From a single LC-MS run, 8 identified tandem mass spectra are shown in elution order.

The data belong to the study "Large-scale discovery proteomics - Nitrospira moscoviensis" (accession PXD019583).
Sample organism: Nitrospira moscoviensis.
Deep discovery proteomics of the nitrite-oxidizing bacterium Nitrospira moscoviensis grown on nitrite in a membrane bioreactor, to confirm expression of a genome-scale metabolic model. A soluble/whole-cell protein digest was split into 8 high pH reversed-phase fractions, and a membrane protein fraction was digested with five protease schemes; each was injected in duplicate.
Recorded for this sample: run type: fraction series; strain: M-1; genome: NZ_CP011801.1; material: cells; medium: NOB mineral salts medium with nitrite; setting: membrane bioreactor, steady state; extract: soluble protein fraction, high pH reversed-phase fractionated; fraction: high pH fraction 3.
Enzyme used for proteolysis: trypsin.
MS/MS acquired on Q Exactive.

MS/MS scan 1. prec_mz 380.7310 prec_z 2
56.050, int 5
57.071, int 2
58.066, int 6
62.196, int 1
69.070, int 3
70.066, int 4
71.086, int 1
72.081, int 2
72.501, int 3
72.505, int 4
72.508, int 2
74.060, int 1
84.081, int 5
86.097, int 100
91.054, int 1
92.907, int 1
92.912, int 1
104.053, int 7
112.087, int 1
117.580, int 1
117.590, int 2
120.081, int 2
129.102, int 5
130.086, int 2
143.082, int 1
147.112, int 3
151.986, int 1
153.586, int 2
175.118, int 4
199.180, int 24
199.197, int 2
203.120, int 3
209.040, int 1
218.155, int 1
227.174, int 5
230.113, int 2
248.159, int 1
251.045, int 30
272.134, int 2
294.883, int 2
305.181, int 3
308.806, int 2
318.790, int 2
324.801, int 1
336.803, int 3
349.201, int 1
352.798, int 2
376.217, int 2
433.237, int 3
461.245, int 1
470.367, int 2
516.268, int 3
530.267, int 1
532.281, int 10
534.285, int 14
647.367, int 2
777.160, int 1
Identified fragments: 74.060 imm(T); 84.081 imm(K-NH3); 86.097 imm(L/I); 129.102 y1-H2O+; 130.086 y1-NH3+; 147.112 y1+; 199.180 a2+; 227.174 b2+; 230.113 internal TGA; 248.159 y2+; 305.181 y3+; 376.217 y4+; 433.237 y5+; 534.285 y6+; 647.367 y7+
ID: ILTGAGTK [99%]

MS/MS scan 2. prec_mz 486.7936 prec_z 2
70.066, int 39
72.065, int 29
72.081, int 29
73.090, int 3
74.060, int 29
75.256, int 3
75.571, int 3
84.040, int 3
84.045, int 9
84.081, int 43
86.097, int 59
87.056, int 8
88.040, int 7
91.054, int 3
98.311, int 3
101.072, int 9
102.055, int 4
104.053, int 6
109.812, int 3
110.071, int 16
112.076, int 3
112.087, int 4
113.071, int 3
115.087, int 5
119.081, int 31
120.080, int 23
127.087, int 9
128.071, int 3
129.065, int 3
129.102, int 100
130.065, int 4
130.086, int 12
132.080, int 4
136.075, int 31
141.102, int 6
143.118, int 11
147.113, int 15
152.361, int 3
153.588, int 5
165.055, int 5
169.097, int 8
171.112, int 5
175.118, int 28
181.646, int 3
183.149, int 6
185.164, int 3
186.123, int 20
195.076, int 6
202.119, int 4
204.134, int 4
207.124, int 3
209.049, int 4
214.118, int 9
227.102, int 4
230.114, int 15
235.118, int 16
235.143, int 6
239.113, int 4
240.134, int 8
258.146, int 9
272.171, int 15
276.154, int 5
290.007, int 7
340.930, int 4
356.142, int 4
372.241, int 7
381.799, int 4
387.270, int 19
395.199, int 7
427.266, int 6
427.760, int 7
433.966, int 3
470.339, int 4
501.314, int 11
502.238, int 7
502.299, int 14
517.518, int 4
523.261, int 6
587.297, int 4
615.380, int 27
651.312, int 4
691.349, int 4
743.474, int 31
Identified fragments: 72.081 imm(V); 74.060 a1+; 84.045 imm(Q-NH3); 84.081 imm(K-NH3); 86.097 imm(L/I); 88.040 imm(D); 101.072 imm(Q); 112.087 imm(R-NH3); 175.118 y1+; 202.119 a2+; 230.114 b2+; 372.241 y6++; 387.270 y3+; 427.266 y7-H2O++; 427.760 y7-NH3++; 502.299 y4+; 615.380 y5+; 743.474 y6+
ID: TQKLDVLR [98%]

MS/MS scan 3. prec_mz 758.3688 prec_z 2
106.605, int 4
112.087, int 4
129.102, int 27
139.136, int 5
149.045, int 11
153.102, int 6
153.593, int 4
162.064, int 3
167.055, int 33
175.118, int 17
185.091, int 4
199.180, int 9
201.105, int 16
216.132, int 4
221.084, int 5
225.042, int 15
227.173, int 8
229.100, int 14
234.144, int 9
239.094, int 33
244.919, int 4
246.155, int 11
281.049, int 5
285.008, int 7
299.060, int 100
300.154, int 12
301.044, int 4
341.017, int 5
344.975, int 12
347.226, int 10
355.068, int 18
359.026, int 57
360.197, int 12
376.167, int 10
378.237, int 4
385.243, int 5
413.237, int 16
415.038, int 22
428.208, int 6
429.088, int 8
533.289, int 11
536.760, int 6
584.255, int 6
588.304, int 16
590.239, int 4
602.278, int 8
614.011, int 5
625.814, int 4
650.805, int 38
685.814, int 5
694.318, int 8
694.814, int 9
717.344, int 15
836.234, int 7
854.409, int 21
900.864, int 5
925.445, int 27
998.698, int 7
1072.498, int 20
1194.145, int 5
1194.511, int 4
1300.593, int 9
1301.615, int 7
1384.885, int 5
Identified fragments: 112.087 imm(R-NH3); 175.118 y1+; 216.132 b2+; 360.197 y3+; 376.167 internal PMF; 536.760 y9++; 588.304 y5+; 602.278 y10++; 650.805 y11++; 685.814 y12-NH3++; 694.318 y12++; 694.814 y12++ 13C; 717.344 y6+; 854.409 y7+; 925.445 y8+; 1072.498 y9+; 1300.593 y11+
ID: KSPMFAHEVEGQR [99%]

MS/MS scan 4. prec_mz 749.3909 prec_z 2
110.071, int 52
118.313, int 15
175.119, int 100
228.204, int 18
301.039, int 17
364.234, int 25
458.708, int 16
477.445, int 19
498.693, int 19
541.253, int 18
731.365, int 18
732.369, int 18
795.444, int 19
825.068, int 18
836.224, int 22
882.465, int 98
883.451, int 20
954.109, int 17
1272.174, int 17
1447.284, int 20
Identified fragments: 110.071 imm(H); 175.119 y1+; 364.234 b3+; 882.465 y8+
ID: ILHHDPPAAEEIR [90%]

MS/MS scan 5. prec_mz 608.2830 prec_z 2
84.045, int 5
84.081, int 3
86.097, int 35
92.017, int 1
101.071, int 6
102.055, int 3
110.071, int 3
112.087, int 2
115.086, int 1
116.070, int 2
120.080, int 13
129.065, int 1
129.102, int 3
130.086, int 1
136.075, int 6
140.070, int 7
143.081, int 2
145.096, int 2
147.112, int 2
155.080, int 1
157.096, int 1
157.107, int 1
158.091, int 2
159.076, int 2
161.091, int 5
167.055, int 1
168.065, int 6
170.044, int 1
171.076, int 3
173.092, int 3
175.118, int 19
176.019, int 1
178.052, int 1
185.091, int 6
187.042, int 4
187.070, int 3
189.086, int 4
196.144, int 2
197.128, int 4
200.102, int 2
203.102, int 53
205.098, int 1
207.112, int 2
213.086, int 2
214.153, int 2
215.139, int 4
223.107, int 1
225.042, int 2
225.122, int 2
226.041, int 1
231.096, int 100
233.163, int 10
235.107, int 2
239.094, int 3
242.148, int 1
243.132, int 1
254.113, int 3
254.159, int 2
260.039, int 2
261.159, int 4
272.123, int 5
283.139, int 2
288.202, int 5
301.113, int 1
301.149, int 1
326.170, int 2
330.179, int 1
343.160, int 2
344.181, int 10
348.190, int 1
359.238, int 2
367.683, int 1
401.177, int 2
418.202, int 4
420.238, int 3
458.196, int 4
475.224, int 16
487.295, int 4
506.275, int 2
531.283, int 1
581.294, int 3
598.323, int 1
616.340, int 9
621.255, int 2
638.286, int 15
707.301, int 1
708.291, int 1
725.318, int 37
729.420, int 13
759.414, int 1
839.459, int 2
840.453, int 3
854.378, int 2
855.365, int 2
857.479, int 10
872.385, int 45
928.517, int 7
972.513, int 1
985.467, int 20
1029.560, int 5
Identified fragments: 84.045 imm(E-H2O); 86.097 imm(L/I); 102.055 imm(E); 112.087 imm(R-NH3); 120.080 imm(F); 136.075 imm(Y); 157.107 y1-H2O+; 158.091 y1-NH3+; 159.076 internal GE-CO; 175.118 y1+; 187.070 internal GE; 203.102 a2+; 207.112 internal FS-CO; 213.086 b2-H2O+; 215.139 internal EI-CO; 225.122 internal EI-H2O; 231.096 b2+; 233.163 internal IF-CO; 235.107 internal FS; 243.132 internal EI; 261.159 internal IF; 301.113 internal GGGE; 326.170 b3-H2O+; 330.179 internal IFS-H2O; 344.181 b3+; 348.190 internal IFS; 401.177 y4-NH3+; 418.202 y4+; 458.196 y5-NH3+; 475.224 y5+; 621.255 y6-NH3+; 638.286 y6+; 707.301 y7-H2O+; 708.291 y7-NH3+; 725.318 y7+; 854.378 y8-H2O+; 855.365 y8-NH3+; 872.385 y8+; 985.467 y9+
ID: TEIFSYGGGER [99%]

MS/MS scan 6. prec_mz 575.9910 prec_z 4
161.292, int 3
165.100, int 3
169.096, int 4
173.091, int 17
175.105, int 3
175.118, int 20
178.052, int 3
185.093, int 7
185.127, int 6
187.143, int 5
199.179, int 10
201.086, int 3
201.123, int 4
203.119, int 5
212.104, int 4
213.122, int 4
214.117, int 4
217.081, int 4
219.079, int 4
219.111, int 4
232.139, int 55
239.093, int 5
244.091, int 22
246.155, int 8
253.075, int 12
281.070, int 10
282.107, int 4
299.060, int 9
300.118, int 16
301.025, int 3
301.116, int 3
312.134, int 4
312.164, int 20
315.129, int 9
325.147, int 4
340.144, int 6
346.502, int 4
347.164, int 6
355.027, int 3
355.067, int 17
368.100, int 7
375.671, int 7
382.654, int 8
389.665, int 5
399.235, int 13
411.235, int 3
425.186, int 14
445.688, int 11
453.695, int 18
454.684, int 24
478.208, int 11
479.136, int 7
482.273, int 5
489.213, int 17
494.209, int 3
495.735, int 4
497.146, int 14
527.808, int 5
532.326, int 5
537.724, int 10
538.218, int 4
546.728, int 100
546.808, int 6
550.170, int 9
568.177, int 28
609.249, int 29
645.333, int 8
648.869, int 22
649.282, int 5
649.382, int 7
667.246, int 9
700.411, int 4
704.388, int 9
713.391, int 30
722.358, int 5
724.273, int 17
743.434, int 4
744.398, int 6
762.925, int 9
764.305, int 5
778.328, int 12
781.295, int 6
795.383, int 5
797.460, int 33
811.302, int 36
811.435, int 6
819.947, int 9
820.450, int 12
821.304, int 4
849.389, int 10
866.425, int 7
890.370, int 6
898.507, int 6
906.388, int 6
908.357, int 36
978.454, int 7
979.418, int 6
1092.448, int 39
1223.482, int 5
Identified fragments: 169.096 internal AP; 173.091 internal AE-CO; 175.118 y1+; 185.093 internal PS; 201.086 internal AE; 232.139 y2+; 244.091 internal GAD; 282.107 internal PSD-H2O; 300.118 internal PSD; 315.129 internal AGAD; 325.147 b6++; 340.144 b3+; 347.164 y3+; 389.665 b7++; 425.186 b8++; 453.695 b9++; 454.684 y8++; 478.208 y4+; 489.213 b10++; 537.724 b11-H2O++; 546.728 b11++; 609.249 y5+; 649.282 b6+; 724.273 y6+; 778.328 b7+; 811.302 y7+; 906.388 b9+; 908.357 y8+; 1092.448 b11+; 1223.482 b12+
ID: MAHTHAEAGADMVAPSDMMDGR [99%]

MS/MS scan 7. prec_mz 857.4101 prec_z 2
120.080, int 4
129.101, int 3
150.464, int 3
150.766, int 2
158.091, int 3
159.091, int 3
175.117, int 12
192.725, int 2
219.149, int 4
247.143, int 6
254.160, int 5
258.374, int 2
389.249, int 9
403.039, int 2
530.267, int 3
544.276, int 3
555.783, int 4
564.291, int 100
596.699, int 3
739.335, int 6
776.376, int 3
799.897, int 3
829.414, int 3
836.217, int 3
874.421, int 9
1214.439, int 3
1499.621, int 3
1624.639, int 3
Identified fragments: 158.091 y1-NH3+; 159.091 imm(W); 175.117 y1+; 254.160 internal PR; 389.249 y3+; 555.783 y10-NH3++; 564.291 y10++; 799.897 y14++; 874.421 y8+
ID: DLGWDPRPGESDLTR [90%]

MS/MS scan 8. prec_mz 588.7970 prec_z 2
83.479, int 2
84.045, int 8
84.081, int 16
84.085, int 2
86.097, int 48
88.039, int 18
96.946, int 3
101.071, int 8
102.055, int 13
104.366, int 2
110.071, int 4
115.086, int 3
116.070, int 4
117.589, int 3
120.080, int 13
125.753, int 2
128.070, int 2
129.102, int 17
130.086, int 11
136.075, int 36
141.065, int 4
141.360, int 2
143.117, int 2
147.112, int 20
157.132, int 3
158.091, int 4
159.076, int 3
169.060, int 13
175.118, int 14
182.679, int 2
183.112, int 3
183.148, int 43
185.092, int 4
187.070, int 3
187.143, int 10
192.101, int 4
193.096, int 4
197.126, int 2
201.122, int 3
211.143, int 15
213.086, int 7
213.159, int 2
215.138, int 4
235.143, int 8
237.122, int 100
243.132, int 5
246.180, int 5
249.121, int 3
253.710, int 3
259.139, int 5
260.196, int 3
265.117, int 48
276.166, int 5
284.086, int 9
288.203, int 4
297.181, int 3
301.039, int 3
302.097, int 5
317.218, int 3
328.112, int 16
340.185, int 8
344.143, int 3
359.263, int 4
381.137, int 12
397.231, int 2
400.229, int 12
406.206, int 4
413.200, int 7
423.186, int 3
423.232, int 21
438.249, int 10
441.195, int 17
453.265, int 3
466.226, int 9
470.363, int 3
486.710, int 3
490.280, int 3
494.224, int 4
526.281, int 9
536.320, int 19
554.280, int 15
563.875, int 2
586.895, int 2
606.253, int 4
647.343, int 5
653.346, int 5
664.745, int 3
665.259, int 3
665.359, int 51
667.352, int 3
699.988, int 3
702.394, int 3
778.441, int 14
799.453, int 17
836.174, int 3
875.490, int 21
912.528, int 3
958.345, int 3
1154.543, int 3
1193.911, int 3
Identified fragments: 84.045 imm(E-H2O); 86.097 imm(L/I); 88.039 imm(D); 102.055 a1+; 120.080 imm(F); 158.091 y1-NH3+; 159.076 a2+; 169.060 b2-H2O+; 175.118 y1+; 187.070 b2+; 259.139 y2-NH3+; 276.166 y2+; 284.086 b3-H2O+; 302.097 b3+; 340.185 internal PIE; 381.137 b4-H2O+; 406.206 y3-NH3+; 423.232 y3+; 438.249 y7++; 453.265 internal PIEI; 494.224 b5-H2O+; 536.320 y4+; 647.343 y5-H2O+; 665.359 y5+; 778.441 y6+; 875.490 y7+
ID: EGDPIEIFTR [99%]